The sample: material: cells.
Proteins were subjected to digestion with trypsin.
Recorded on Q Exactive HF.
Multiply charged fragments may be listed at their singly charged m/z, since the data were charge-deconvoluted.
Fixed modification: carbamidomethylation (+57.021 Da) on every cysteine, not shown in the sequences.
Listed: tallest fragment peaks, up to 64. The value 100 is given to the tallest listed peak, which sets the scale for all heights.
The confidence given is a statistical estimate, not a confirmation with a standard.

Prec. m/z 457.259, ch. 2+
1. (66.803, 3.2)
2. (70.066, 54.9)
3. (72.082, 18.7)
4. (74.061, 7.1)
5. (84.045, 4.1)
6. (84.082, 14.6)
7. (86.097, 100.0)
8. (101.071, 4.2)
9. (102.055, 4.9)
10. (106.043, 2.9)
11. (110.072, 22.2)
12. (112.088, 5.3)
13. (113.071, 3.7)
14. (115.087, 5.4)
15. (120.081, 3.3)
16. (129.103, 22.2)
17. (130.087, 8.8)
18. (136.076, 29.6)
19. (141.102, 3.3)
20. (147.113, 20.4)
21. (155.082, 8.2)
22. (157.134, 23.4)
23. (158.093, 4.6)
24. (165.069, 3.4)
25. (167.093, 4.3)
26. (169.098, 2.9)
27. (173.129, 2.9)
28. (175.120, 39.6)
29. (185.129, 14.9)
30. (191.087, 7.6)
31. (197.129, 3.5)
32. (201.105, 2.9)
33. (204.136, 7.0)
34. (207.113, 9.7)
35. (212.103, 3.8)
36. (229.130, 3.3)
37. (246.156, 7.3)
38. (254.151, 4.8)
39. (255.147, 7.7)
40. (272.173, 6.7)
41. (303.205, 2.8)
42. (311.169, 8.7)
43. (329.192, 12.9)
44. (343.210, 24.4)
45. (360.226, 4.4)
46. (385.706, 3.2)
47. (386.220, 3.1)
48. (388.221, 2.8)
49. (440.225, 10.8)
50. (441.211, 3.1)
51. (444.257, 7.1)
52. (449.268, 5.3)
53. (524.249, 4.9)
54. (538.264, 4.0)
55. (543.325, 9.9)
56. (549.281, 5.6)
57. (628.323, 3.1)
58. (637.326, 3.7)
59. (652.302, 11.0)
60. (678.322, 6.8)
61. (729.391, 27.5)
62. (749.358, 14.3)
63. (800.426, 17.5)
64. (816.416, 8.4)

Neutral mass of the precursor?
Take the m/z, subtract 1.00728, multiply what remains by 2, and you get 912.503 Da.

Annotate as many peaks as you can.
175.120 y1 +R
272.173 y2 +P
444.257 y4 +AT
543.325 y5 +V
729.391 y7 +GE
800.426 y8 +A
185.129 b2 +IA
158.093 y1-NH3
255.147 y2-NH3
157.134 a2
70.066 imm(P)
72.082 imm(V)
74.061 imm(T)
84.045 imm(E-H2O)
86.097 imm(L/I)
102.055 imm(E)
112.088 imm(R-NH3)

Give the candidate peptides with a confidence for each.
IAGEVATPR (prob. 0.98)